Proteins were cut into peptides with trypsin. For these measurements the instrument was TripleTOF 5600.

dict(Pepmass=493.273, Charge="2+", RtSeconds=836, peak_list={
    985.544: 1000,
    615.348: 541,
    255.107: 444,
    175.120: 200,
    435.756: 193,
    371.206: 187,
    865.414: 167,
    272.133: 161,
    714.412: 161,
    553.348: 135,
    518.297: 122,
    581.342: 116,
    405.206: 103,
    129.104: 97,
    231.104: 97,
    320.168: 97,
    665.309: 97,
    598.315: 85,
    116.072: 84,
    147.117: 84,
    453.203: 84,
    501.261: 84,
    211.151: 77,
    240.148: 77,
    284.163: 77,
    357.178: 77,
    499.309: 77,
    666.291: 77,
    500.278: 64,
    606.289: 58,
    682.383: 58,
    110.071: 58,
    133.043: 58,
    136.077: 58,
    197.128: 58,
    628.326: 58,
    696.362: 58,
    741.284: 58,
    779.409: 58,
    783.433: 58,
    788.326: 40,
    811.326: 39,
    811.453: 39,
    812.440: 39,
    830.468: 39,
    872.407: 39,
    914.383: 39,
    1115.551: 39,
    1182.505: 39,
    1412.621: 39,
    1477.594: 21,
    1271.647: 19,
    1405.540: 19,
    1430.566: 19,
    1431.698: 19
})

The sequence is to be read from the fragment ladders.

Precursor: m/z 493.273; charge: 2+; neutral mass: 984.531 Da.

Stepping through the y ions from the C-terminus, beginning from water plus a proton (19.018):
y1 175.120: +156.102 = R
y3 405.206: +230.086 = tentatively E + T, order unknown
y4 518.297: +113.091 = L/I
y5 615.348: +97.051 = P
y6 714.412: +99.064 = V
Step from the final y ion to the whole peptide (MH+): 271.13 = tentatively D + R, order unknown

b series, read from the N-terminus, beginning at a proton (1.007):
b2 272.133: +271.126 = tentatively D + R, order unknown
b3 371.206: +99.073 = V
b5 581.342: +210.136 = tentatively L/I + P, order unknown
b6 682.383: +101.041 = T
Going from the last b ion to the whole peptide (MH+ minus water): 285.15 = tentatively E + R, or V + W, order unknown

b 682.383 plus y 175.120 differs from the neutral mass plus two protons by 129.04 = E

These singly charged ions give only part of the sequence: {271.126}VPLTER. Leu and Ile weigh the same, so both are written L.

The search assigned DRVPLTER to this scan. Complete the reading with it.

DR accounts for the 271.126 gap (calc. 271.128).
Peptide mass: 984.535 Da (calculated).

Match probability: 99%
Annotated peaks: {"y1": 175.120, "int(VP)": 197.128, "b2-NH3": 255.107, "b2": 272.133, "b3": 371.206, "y3": 405.206, "y7^2": 435.756, "y4-H2O": 500.278, "y4-NH3": 501.261, "y4": 518.297, "a5": 553.348, "b5": 581.342, "y5-NH3": 598.315, "y5": 615.348, "b6": 682.383, "y6": 714.412, "p": 985.544}